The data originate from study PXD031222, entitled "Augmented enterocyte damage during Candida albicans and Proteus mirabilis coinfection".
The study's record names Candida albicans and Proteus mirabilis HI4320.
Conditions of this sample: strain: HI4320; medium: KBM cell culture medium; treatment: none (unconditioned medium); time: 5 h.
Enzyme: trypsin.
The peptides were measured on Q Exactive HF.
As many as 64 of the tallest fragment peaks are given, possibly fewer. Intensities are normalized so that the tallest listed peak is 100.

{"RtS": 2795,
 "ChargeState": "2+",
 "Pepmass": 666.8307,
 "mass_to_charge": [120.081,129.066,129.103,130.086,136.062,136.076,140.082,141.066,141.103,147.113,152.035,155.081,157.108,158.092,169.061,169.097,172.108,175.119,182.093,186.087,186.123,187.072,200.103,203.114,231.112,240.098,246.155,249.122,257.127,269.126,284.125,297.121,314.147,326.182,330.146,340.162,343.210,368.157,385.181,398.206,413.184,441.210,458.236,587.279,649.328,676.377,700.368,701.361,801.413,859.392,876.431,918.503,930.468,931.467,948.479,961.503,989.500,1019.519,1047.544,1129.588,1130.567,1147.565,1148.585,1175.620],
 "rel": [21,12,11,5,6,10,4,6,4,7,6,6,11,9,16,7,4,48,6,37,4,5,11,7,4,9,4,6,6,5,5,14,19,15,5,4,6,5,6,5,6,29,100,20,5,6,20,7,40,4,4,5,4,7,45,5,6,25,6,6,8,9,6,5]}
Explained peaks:
120.081	immonium F
155.081	int PG
157.108	y1-H2O
158.092	a2
169.061	b2-NH3
172.108	int QA-CO
175.119	y1
186.087	b2
187.072	int GE
200.103	int QA
231.112	int FT-H2O
249.122	int FT
257.127	int QQ
284.125	int EPG
297.121	b3-NH3
314.147	b3
368.157	b4-NH3
385.181	b4
441.210	y4-NH3
458.236	y4
587.279	y5
700.368	y6
801.413	y7
930.468	y8-H2O
948.479	y8
1019.519	y9
1147.565	y10
Best hit: GQQAFTIEPGER [high]
Modifications: none
Molecular formula: C57H89N17O20
Calculated mass: 1331.6470 Da
Precursor mass error: -0.1 ppm
Intensity explained: 69%
Cleavages seen: 8 of 11
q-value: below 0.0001
Stretches of unproven order: G1-Q2, P9-E11